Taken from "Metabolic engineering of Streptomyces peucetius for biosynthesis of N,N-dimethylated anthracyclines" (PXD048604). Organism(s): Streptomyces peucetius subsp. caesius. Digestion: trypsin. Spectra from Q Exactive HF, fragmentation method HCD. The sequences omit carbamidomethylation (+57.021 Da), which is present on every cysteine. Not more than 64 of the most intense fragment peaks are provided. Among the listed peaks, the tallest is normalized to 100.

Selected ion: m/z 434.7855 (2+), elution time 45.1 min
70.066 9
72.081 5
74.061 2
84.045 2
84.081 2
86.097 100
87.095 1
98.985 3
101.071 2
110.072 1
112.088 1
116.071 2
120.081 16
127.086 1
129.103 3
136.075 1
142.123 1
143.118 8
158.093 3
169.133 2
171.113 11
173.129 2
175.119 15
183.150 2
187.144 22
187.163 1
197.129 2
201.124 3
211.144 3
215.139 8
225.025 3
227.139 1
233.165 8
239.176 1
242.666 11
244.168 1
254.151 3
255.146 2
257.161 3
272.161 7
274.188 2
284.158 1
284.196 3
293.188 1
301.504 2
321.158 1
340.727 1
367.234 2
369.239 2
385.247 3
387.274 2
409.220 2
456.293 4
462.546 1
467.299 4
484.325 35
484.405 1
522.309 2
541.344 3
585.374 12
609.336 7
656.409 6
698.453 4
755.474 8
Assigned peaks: Imm-L/I at 86.10 | y4 at 484.33 | int. LT-CO at 187.14 | y1 at 175.12 | y5 at 585.37 | b2 at 171.11 | y4++ at 242.67 | Imm-P at 70.07 | int. LT at 215.14 | a2 at 143.12 | y7 at 755.47 | int. GLT at 272.16 | Imm-V at 72.08 | y4-NH3 at 467.30 | y6 at 698.45 | int. GLT-H2O at 254.15 | b3 at 284.20 | b4 at 385.25 | int. PL at 211.14 | y1-NH3 at 158.09 | y2-NH3 at 257.16 | y7-H2O++ at 369.24 | y3 at 387.27 | y2 at 274.19 | Imm-T at 74.06 | int. PL-CO at 183.15 | b4-H2O at 367.23 | int. LT-H2O at 197.13 | Imm-R-NH3 at 112.09 | y5++ at 293.19 | y6-H2O++ at 340.73
Matches: {"LGLTPLVR": "99%"}
Backbone bonds with an ion: 7 of 7
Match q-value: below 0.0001
Neutral mass: 867.556 Da
Order not fixed by the main ion series: none